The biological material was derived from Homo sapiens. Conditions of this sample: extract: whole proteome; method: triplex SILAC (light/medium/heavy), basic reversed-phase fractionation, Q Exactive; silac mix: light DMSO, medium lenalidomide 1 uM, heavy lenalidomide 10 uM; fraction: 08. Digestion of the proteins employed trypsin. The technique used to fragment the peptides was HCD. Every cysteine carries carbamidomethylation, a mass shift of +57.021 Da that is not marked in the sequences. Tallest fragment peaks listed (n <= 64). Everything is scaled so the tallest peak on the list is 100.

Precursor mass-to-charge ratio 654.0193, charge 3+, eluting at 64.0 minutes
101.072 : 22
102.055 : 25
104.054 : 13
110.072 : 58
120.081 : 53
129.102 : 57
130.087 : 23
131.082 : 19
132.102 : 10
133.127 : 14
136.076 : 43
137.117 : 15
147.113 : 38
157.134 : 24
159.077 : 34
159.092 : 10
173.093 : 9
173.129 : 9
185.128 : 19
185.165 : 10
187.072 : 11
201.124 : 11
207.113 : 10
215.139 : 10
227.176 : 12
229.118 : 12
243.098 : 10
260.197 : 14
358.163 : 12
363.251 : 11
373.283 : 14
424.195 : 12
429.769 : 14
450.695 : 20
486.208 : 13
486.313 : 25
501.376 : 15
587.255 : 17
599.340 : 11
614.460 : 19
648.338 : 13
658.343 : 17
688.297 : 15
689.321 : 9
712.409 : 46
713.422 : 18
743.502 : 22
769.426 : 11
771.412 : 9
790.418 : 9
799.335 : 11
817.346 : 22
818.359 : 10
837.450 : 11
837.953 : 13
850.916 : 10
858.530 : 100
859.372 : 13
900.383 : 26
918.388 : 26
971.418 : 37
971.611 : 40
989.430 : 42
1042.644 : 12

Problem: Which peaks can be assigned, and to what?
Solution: 101.072 Q immonium; 102.055 E immonium; 110.072 H immonium; 129.102 y1-H2O; 130.087 y1-NH3; 131.082 a2; 136.076 Y immonium; 147.113 y1; 157.134 int AL-CO; 159.077 b2; 173.093 int TA; 185.128 int AL; 201.124 int LD-CO; 227.176 int LL; 229.118 int LD; 260.197 y2; 358.163 int LDE; 363.251 y6-H2O^2+; 373.283 y3; 424.195 b4; 429.769 y7^2+; 450.695 b8-H2O^2+; 486.208 b9-H2O^2+; 486.313 y8^2+; 501.376 y4; 587.255 b5; 614.460 y5; 648.338 precursor-NH3^3+; 688.297 b6; 743.502 y6; 799.335 b7-H2O; 817.346 b7; 837.450 y14^2+; 837.953 y14^2+ 13C; 850.916 b15^2+; 858.530 y7; 900.383 b8-H2O; 918.388 b8; 971.418 b9-H2O; 971.611 y8; 989.430 b9; 1042.644 y9

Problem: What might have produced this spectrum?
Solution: {"SAQHYTETALDEIKLLK": "99%"}

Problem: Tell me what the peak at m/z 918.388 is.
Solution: m/z 918.388 is labelled b8, which refers to the first 8 residues (SAQHYTET), charge 1+.

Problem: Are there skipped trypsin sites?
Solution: Yes; the enzyme missed 1, after K14.

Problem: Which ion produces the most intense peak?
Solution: For m/z 858.530, the assignment is y7: the last 7 residues (DEIKLLK), charge 1+.

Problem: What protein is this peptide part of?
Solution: SRSF protein kinase 2 (SRPK2, P78362), residues 114 to 130.